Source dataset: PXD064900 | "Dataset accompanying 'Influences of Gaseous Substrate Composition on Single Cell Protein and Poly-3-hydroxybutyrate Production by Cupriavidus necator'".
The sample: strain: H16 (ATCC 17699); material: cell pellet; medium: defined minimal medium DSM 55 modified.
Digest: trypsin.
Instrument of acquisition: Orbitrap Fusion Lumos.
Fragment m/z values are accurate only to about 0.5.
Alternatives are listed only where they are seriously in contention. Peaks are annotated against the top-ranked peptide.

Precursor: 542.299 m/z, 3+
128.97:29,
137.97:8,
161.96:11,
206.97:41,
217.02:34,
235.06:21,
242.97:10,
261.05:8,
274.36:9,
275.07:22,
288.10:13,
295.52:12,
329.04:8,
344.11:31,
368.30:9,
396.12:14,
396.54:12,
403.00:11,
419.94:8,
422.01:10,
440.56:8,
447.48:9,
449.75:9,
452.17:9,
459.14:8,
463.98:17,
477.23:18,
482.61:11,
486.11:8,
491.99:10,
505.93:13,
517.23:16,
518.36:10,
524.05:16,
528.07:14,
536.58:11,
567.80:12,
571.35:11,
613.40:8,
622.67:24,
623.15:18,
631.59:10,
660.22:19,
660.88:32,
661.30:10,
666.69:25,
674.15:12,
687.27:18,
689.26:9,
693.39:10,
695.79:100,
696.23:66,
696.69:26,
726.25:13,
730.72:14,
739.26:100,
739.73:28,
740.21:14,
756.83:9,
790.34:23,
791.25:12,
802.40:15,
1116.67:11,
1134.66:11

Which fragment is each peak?
m/z 695.79: y13^2
m/z 739.26: y14^2
m/z 206.97: a2
m/z 217.02: b2-18
m/z 344.11: y6^2
m/z 128.97: y1-18
m/z 275.07: y2
m/z 235.06: b2
m/z 660.22: y12^2
m/z 687.27: y6
m/z 517.23: y4
m/z 802.40: y7
m/z 288.10: b3-18
m/z 567.80: y10^2
m/z 1134.66: y10

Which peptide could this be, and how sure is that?
FSAGQGFKDAVNKKK
Probability correct: 99%
Next best: none found

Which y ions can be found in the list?
y2, y4, y6, y7, y10, y12, y13 and y14.